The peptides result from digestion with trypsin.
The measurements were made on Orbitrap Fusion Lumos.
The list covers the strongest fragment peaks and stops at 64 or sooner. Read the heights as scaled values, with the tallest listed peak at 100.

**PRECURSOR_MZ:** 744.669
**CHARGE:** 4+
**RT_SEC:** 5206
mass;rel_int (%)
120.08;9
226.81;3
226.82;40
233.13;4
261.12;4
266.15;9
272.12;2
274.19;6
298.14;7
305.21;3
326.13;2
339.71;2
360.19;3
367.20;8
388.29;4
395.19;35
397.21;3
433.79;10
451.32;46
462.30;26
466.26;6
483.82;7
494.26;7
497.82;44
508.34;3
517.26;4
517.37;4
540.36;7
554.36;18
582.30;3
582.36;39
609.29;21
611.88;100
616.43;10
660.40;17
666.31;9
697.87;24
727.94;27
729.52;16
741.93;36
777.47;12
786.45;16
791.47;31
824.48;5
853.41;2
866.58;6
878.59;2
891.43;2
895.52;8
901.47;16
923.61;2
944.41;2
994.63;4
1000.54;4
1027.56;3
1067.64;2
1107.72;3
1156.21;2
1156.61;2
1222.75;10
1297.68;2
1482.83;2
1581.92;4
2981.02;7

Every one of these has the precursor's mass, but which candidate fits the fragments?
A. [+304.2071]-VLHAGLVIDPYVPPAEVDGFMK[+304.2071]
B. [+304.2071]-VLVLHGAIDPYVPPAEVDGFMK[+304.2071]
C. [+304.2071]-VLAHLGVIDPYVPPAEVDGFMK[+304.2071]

B fits best.

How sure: almost certain
Explained peaks:
mz,ion
120.08,imm(F)
233.13,internal PY-CO
261.12,internal PY
266.15,internal PPA
272.12,internal VDG
298.14,internal PAE
305.21,whole tag
360.19,internal PYV
395.19,internal PPAE
397.21,internal AIDP
433.79,b5++
451.32,y1
462.30,b6++
494.26,internal PPAEV
497.82,b7++
517.37,b2
554.36,b8++
582.36,y2
609.29,internal PPAEVD
611.88,b9++
616.43,b3
660.40,b10++
697.87,y10++
729.52,b4
741.93,b11++
786.45,y4
791.47,b12++
866.58,b5
901.47,y5
923.61,b6
994.63,b7
1000.54,y6
1107.72,b8
1222.75,b9
1297.68,y9
1581.92,b12